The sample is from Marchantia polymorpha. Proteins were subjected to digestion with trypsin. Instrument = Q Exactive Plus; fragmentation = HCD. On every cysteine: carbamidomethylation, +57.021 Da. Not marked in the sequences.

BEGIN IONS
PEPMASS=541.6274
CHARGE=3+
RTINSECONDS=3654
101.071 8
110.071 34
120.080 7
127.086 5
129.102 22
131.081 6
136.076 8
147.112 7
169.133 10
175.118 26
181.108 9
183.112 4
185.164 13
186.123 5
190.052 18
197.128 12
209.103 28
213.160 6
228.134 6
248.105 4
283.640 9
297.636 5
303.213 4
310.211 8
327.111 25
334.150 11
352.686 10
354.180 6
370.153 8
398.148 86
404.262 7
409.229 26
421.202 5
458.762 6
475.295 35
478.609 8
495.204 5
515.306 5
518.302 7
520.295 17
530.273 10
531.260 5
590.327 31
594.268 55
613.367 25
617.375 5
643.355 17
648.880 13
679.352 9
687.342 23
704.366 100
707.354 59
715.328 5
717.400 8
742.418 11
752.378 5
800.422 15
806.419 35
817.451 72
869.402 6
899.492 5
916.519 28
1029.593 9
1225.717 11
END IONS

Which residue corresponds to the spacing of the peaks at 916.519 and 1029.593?
Measured gap 113.074 versus residue mass 113.084: a match to leucine or isoleucine (L/I).

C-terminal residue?
Residue: arginine (R).

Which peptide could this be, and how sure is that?
[Acetyl]-M[Oxidation]HAPVLVLNDATKR
Conf.: 0.99

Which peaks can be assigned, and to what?
y6 = 704.366, b3 = 398.148, y7 = 817.451, b6 = 707.354, b5 = 594.268, y4 = 475.295, b7 = 806.419, imm. H = 110.071, y5 = 590.327, internal HA = 209.103, y8 = 916.519, y1 = 175.118, y7^2 = 409.229, y11^2 = 613.367, b2 = 327.111, y6-NH3 = 687.342, b1 = 190.052, parent-CH4SO^3 = 520.295, b6-CH4SO = 643.355, y7-NH3 = 800.422, y12^2 = 648.880, internal VL-CO = 185.164, internal PV = 197.128, y11 = 1225.717, b7-CH4SO = 742.418, b3-CH4SO = 334.150, internal PV-CO = 169.133, y6^2 = 352.686, b5-CH4SO = 530.273, y9 = 1029.593, internal HA-CO = 181.108, internal PVL = 310.211, y13^3 = 478.609, a3 = 370.153, y3 = 404.262, b6^2 = 354.180, y8^2 = 458.762, internal VL = 213.160, internal LN = 228.134, b5^2 = 297.636, b4 = 495.204, y9^2 = 515.306, y8-NH3 = 899.492, y2 = 303.213, b4^2 = 248.105